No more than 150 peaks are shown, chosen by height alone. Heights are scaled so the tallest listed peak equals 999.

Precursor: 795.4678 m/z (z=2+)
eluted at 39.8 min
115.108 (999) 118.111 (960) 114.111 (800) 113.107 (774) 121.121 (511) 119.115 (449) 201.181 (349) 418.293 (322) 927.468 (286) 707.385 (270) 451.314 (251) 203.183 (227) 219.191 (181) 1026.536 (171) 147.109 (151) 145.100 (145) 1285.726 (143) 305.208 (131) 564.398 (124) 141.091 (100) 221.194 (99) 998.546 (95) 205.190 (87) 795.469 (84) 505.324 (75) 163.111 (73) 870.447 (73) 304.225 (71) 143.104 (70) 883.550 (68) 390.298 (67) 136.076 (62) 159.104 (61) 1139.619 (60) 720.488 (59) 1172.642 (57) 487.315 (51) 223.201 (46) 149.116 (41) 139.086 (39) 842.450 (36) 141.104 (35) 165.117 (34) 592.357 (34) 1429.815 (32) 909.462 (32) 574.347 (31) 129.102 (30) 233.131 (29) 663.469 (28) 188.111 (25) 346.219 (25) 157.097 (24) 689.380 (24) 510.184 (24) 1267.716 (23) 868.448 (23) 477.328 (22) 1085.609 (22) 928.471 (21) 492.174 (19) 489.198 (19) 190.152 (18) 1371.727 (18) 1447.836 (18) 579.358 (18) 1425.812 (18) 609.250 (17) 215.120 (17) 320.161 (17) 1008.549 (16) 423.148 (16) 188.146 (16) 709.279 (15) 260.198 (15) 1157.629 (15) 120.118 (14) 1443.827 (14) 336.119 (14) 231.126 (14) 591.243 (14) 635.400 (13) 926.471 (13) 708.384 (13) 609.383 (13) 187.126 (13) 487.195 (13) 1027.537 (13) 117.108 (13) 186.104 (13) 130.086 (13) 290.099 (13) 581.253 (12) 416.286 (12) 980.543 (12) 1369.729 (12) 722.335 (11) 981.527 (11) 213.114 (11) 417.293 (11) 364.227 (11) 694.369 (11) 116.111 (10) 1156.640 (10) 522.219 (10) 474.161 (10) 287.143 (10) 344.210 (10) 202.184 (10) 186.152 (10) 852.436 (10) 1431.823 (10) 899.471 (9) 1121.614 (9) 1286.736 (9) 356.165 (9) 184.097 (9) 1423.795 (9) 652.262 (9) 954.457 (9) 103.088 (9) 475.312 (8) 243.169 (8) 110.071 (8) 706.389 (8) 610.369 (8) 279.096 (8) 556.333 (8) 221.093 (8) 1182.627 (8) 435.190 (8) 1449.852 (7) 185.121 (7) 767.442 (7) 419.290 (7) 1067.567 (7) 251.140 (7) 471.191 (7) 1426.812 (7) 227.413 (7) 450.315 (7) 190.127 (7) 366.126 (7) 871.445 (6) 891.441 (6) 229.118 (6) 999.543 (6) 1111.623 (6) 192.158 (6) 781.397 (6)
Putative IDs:
  [+304.2054]-LSSDYGVLK[+304.2054] - high
Calculated monoisotopic mass: 1588.9286 Da
Precursor error: -4.7 ppm
Explained intensity: 71%
Bond coverage: 8 of 8
Ion assignments: {"115.108": "reporter ion", "118.111": "reporter ion", "114.111": "reporter ion", "113.107": "reporter ion", "121.121": "reporter ion", "119.115": "reporter ion", "418.293": "b1", "927.468": "b6", "707.385": "b4", "451.314": "y1", "1026.536": "b7", "305.208": "whole tag", "564.398": "y2", "998.546": "a7", "795.469": "parent^2", "505.324": "b2", "870.447": "b5", "883.550": "y5", "390.298": "a1", "136.076": "imm. Y", "1139.619": "b8", "720.488": "y4", "1172.642": "y8", "487.315": "b2-18", "842.450": "a5", "592.357": "b3", "909.462": "b6-18", "574.347": "b3-18", "129.102": "int. GV-28", "663.469": "y3", "157.097": "int. GV", "689.380": "b4-18", "477.328": "a2", "1085.609": "y7", "928.471": "b6+i", "320.161": "int. YGV", "423.148": "int. SDYG", "120.118": "reporter ion", "336.119": "int. DYG", "708.384": "b4+i", "1027.537": "b7+i", "117.108": "reporter ion", "290.099": "int. SSD", "116.111": "reporter ion", "852.436": "b5-18", "899.471": "a6", "1121.614": "b8-18", "279.096": "int. DY", "221.093": "int. YG", "366.126": "int. SDY", "871.445": "b5+i", "999.543": "a7+i", "1111.623": "a8"}

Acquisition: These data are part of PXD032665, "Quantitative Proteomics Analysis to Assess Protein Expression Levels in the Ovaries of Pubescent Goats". Species: Capra hircus. Sample conditions: strain: Anhui white goat; material: ovary; itraq mix: prepubertal and pubertal ovaries. The enzyme used for digestion was trypsin. What were the spectra measured on? Q Exactive HF.